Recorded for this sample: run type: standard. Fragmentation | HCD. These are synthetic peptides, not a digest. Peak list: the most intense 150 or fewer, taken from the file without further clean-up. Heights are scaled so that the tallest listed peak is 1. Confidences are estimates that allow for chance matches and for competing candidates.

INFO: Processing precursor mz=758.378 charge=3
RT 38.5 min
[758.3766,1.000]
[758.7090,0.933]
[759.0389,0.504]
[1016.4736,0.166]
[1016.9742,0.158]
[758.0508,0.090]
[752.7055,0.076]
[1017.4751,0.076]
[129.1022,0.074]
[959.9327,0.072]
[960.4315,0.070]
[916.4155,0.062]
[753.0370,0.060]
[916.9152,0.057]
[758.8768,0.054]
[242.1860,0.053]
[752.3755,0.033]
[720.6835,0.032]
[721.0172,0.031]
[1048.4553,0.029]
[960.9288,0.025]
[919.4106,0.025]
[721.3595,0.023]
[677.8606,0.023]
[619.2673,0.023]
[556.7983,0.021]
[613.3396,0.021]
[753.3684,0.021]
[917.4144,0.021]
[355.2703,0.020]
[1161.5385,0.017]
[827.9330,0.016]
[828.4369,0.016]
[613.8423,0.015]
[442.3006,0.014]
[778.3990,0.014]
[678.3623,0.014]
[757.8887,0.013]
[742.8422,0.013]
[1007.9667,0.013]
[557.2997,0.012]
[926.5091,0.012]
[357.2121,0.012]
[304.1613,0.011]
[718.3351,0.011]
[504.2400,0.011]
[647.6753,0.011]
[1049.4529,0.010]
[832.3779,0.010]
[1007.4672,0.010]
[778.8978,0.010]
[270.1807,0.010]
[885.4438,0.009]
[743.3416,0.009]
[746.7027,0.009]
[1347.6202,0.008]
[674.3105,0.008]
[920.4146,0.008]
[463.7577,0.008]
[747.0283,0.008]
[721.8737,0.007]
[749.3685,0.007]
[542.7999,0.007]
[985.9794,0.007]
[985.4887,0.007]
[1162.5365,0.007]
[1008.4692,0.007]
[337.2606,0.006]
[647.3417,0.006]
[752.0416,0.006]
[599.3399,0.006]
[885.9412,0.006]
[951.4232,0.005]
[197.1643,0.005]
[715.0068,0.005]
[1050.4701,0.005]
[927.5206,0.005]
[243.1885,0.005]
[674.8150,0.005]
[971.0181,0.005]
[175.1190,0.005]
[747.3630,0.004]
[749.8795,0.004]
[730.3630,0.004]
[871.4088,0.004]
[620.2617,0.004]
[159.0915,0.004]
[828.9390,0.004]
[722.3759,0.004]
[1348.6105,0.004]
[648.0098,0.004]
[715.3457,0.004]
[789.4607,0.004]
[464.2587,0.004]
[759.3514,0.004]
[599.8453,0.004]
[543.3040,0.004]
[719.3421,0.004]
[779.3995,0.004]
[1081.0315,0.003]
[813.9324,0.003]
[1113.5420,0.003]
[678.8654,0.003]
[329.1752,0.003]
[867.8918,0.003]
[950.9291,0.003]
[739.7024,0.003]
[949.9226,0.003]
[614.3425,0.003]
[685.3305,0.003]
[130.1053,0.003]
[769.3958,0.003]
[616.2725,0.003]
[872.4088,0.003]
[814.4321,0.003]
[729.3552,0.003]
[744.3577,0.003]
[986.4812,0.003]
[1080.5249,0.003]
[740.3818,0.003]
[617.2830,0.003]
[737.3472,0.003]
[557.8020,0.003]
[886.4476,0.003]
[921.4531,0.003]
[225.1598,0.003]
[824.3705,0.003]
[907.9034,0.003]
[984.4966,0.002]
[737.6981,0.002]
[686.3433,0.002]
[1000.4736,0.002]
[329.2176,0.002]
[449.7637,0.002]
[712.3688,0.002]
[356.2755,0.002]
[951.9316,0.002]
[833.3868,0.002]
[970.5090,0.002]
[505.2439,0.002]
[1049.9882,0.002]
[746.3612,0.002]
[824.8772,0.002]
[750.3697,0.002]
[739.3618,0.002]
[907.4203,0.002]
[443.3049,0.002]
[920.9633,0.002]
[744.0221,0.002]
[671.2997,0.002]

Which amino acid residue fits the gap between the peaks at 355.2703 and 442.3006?
The residue matching the gap of 87.0303 is serine (S), residue mass 87.0320.

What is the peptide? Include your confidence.
LKLSPSYHWLESNVDAEER - 99%

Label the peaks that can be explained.
imm. W at 159.0915, y1+ at 175.1190, b2-NH3+ at 225.1598, b2+ at 242.1860, b2+ M+1 at 243.1885, b5++ at 270.1807, y2+ at 304.1613, int. KLS at 329.2176, b3-H2O+ at 337.2606, b3+ at 355.2703, b3+ M+1 at 356.2755, b4+ at 442.3006, b4+ M+1 at 443.3049, b8++ at 463.7577, b8++ M+1 at 464.2587, y4+ at 504.2400, y4+ M+1 at 505.2439, b9++ at 556.7983, b9++ M+1 at 557.2997, b9++ M+2 at 557.8020, b10++ at 613.3396, b10++ M+1 at 613.8423, b10++ M+2 at 614.3425, y5+ at 619.2673, y11++ at 674.3105, y11++ M+1 at 674.8150, b11++ at 677.8606, b11++ M+1 at 678.3623, b11++ M+2 at 678.8654, b12-H2O++ at 712.3688, y6+ at 718.3351, y6+ M+1 at 719.3421, y18+++ at 720.6835, y18+++ M+1 at 721.0172, y12++ at 742.8422, y12++ M+1 at 743.3416, precursor-H2O+++ at 752.3755, precursor-NH3+++ at 752.7055, precursor-NH3+++ M+1 at 753.0370, precursor-NH3+++ M+2 at 753.3684, precursor+++ at 758.3766, precursor+++ M+1 at 758.7090, precursor+++ M+2 at 759.0389, b13-H2O++ at 769.3958, b13++ at 778.3990, b13++ M+1 at 778.8978, b13++ M+2 at 779.3995, y13++ at 824.3705, y13++ M+1 at 824.8772, b14++ at 827.9330, b14++ M+1 at 828.4369, b14++ M+2 at 828.9390, y7+ at 832.3779, y7+ M+1 at 833.3868, y14++ at 867.8918, b15++ at 885.4438, b15++ M+1 at 885.9412, b15++ M+2 at 886.4476, y15-NH3++ at 907.9034, y15++ at 916.4155, y15++ M+1 at 916.9152, y15++ M+2 at 917.4144, y8+ at 919.4106, y8+ M+1 at 920.4146, b16++ at 920.9633, b8+ at 926.5091, b8+ M+1 at 927.5206, y16-H2O++ at 950.9291, y16-NH3++ at 951.4232, y16-NH3++ M+1 at 951.9316, y16++ at 959.9327, y16++ M+1 at 960.4315, y16++ M+2 at 960.9288, b17++ at 985.4887, y17-H2O++ at 1007.4672, y17-H2O++ M+1 at 1007.9667, y17-H2O++ M+2 at 1008.4692, y17++ at 1016.4736, y17++ M+1 at 1016.9742, y17++ M+2 at 1017.4751, y9+ at 1048.4553, y9+ M+1 at 1049.4529, y18++ at 1080.5249, y18++ M+1 at 1081.0315, y10+ at 1161.5385, y10+ M+1 at 1162.5365, y11+ at 1347.6202